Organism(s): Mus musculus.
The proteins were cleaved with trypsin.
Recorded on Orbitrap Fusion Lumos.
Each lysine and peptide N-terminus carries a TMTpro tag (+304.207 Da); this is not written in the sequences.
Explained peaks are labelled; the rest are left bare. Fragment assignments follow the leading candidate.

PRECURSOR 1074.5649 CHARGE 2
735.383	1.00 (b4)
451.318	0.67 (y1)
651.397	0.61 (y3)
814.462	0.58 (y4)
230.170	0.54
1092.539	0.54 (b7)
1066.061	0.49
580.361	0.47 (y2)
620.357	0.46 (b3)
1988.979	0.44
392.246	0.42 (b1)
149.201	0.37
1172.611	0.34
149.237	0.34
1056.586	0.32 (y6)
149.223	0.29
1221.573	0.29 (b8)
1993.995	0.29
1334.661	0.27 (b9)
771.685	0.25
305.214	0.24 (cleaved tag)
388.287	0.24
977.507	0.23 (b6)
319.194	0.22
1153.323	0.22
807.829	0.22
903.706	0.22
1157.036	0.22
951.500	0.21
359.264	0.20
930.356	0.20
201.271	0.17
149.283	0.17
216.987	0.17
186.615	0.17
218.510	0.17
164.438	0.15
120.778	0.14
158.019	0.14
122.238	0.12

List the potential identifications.
  SIDDLEDELYAQ(deam)K | secure

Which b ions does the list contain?
b1, b3, b4, b6, b7, b8 and b9.

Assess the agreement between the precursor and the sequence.
Against the calculated m/z of 1074.5638, the error is +1.0 ppm.

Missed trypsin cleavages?
None present.

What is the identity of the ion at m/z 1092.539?
You are looking at b7 at m/z 1092.539, which corresponds to the first 7 residues (SIDDLED), charge 1+.